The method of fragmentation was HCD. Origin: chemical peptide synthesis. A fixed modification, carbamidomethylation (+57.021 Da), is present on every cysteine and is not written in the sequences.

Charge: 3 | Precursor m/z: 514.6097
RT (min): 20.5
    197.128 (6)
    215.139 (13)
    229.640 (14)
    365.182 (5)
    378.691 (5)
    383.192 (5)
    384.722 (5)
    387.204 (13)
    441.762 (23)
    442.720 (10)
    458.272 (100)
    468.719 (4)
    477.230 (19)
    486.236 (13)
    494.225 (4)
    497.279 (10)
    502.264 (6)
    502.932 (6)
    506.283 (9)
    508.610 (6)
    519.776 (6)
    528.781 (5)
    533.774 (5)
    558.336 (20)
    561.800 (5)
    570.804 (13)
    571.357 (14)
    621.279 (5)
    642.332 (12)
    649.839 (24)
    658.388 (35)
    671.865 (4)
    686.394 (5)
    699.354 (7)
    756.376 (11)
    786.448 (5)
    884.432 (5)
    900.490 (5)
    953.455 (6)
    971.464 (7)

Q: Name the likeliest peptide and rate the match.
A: AQRASQGGQSLPSVR (0.99)

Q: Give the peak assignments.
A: 229.64 = y4++, 378.69 = b8++, 384.72 = y7-H2O++, 442.72 = b9++, 458.27 = y4+, 477.23 = b10-H2O++, 486.24 = b10++, 508.61 = parent-H2O+++, 533.77 = b11-H2O++, 571.36 = y5+, 642.33 = b6+, 658.39 = y6+, 671.87 = y13++, 699.35 = b7+, 756.38 = b8+, 786.45 = y7+, 884.43 = b9+, 900.49 = y9+, 953.46 = b10-H2O+, 971.46 = b10+

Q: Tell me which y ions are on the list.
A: y4, y5, y6, y7, y9 and y13.